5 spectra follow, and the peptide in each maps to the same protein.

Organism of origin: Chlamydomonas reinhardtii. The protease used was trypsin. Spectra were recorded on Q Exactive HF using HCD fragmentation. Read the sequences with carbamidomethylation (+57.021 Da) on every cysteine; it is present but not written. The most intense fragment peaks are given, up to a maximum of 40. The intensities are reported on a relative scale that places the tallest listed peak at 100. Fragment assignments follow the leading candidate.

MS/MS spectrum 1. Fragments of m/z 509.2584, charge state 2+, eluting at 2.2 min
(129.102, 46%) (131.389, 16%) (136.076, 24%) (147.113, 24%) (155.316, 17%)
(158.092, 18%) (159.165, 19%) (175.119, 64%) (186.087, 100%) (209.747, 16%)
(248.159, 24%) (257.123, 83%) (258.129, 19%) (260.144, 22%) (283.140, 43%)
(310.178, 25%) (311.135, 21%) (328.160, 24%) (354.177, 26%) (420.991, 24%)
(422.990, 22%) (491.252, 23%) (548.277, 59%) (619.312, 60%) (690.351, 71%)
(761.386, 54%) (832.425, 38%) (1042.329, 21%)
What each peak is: 175.12 y1 +R; 491.25 y5; 548.28 y6 +G; 619.31 y7 +A; 690.35 y8 +A; 761.39 y9 +A; 832.43 y10 +A; 186.09 b2 +AN; 257.12 b3 +A; 328.16 b4 +A; 311.14 b4-NH3; 158.09 a2
Best match: ANAAAAGGTSAR - 0.99

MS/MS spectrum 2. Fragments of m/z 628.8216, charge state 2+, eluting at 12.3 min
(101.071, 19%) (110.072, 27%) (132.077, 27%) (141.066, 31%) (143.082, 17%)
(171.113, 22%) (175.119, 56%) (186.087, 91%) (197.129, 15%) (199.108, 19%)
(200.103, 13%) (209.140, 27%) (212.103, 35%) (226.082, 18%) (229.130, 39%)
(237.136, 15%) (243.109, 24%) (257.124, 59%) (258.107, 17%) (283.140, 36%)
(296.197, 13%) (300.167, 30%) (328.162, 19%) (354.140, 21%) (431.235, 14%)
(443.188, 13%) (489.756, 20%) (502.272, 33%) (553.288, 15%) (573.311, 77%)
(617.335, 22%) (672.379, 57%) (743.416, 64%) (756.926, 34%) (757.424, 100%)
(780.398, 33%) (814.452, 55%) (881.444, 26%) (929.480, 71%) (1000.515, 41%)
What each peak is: 175.12 y1 +R; 431.24 y3 +QQ; 502.27 y4 +A; 573.31 y5 +A; 672.38 y6 +V; 743.42 y7 +A; 814.45 y8 +A; 929.48 y9 +D; 1000.52 y10 +A; 186.09 b3 +GGA; 257.12 b4 +A; 328.16 b5 +A; 443.19 b6 +D; 229.13 a4; 300.17 a5; 143.08 AA internal; 171.11 AV internal; 200.10 AQ internal; 258.11 AAD internal; 101.07 imm Q
Best match: GGAAADAAVAAQQR - 0.99

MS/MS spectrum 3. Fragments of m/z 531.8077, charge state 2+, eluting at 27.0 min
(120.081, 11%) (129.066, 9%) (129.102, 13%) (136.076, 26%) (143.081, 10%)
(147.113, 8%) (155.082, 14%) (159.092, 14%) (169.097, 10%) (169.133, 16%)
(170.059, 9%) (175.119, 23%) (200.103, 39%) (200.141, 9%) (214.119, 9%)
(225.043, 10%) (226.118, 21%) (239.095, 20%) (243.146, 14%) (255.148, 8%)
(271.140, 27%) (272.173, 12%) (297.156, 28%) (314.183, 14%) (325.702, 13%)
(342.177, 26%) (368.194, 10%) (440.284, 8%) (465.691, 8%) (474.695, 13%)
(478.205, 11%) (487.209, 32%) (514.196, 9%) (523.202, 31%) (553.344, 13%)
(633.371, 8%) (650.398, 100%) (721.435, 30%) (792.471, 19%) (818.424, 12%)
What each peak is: 175.12 y1 +R; 553.34 y5; 650.40 y6 +P; 325.70 y6++; 721.44 y7 +A; 792.47 y8 +A; 129.07 b2 +AG; 200.10 b3 +A; 271.14 b4 +A; 342.18 b5 +A; 633.37 y6-NH3; 243.15 a4; 314.18 a5; 143.08 AA internal; 169.10 AP internal; 214.12 AAA internal
Best match: AGAAAAPPPLAR - 0.99

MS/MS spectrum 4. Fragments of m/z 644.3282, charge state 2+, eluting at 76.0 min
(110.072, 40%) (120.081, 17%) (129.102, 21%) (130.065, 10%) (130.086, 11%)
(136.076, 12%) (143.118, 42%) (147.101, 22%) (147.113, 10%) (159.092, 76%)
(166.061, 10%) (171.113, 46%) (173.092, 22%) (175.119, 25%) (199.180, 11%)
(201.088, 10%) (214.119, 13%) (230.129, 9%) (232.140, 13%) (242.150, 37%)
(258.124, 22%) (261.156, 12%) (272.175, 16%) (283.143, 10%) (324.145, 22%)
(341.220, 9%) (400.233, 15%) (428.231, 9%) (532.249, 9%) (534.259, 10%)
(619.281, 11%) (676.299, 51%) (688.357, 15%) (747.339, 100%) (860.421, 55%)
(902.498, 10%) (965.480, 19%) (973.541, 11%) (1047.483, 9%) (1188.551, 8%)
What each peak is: 175.12 y1 +R; 232.14 y2 +G; 532.25 y5 +GNE; 619.28 y6 +S; 676.30 y7 +G; 747.34 y8 +A; 860.42 y9 +L; 171.11 b2 +GL; 242.15 b3 +A; 428.23 b4 +W; 143.12 a2; 400.23 a4; 230.13 AW-CO internal; 258.12 AW internal; 159.09 imm W
Best match: GLAWLAGSGNEGR - 0.99

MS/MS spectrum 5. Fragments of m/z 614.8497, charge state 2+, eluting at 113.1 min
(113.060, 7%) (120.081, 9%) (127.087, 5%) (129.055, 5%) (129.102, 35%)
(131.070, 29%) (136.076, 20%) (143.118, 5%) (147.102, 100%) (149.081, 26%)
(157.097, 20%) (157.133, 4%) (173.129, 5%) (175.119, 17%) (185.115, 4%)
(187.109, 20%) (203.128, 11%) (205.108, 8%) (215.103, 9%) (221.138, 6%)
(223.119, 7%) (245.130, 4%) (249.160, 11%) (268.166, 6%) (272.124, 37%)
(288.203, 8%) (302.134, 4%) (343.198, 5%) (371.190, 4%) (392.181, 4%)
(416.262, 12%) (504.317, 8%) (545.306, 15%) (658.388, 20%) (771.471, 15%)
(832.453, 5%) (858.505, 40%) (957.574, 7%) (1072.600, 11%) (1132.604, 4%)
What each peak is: 175.12 y1 +R; 416.26 y4 +AAV; 545.31 y5 +E; 658.39 y6 +L; 771.47 y7 +L; 858.51 y8 +S; 957.57 y9 +V; 1072.60 y10 +D; 157.10 b2 +GV; 272.12 b3 +D; 371.19 b4 +V; 129.10 a2; 343.20 a4; 187.11 VS internal; 215.10 VD internal; 302.13 DVS internal
Best match: GVDVSLLEAAVR - 0.99

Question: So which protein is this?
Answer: Uncharacterized protein (CHLRE_11g475600v5, A0A2K3D8B9).